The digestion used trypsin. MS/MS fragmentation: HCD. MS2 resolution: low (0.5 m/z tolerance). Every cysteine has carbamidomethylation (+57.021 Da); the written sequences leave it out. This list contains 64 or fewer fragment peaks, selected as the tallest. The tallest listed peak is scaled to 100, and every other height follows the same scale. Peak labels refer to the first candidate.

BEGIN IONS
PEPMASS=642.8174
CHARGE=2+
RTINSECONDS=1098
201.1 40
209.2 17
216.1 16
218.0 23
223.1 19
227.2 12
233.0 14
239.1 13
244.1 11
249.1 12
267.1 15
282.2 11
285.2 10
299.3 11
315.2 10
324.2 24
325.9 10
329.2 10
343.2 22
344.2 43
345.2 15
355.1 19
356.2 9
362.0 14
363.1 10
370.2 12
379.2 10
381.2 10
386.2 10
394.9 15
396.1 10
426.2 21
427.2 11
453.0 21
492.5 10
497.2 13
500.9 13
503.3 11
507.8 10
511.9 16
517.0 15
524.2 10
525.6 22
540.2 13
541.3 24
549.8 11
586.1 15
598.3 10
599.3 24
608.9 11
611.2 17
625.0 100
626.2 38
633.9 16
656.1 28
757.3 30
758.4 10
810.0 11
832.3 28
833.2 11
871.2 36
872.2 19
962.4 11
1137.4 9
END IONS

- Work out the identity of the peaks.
  344.2 (y3-H2O), 832.3 (y7), 324.2 (b3), 453.0 (b4), 633.9 (p-H2O(2+)), 362.0 (y3), 833.2 (y7 M+1)

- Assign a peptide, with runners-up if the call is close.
  GEHEPMEISKK
Posterior probability: 98%

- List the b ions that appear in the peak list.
  b3 and b4.

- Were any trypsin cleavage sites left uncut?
  No cut occurred after K10, so the count is 1.

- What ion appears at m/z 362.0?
  Identity of m/z 362.0: y3 - the last 3 residues (SKK), charge 1+.

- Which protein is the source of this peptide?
  Galactose-1-phosphate uridylyltransferase (galT, P39575), residues 230 to 240.